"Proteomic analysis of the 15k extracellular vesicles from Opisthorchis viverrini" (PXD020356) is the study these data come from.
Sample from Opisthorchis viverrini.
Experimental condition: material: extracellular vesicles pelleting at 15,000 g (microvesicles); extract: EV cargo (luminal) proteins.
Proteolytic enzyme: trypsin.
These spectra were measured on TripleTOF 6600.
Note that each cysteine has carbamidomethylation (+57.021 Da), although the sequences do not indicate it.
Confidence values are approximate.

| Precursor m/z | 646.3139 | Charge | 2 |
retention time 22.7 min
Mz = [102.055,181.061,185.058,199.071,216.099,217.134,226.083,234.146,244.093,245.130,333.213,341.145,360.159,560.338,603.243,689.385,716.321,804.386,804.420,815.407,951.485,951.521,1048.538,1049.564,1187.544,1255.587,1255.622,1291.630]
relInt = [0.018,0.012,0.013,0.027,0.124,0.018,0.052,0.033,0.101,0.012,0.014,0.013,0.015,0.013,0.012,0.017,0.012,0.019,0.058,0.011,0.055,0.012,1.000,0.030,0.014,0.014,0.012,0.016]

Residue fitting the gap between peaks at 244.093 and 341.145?
The residue matching the gap of 97.052 is proline (P), residue mass 97.053.

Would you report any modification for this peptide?
No, nothing to report.

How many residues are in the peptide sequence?
Length: 11 residues.

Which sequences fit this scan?
NEPFDENLVSK
Confidence: 0.99
Other contenders: -

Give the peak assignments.
102.06 imm(E), 216.10 a2, 217.13 int(PF-CO), 226.08 b2-H2O, 234.15 y2, 244.09 b2, 245.13 int(PF), 333.21 y3, 341.15 b3, 360.16 int(PFD), 560.34 y5, 603.24 b5, 689.39 y6, 804.42 y7, 951.49 y8, 1048.54 y9

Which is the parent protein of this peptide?
EF hand (X801_02698, A0A1S8X3W0), residues 114 to 124.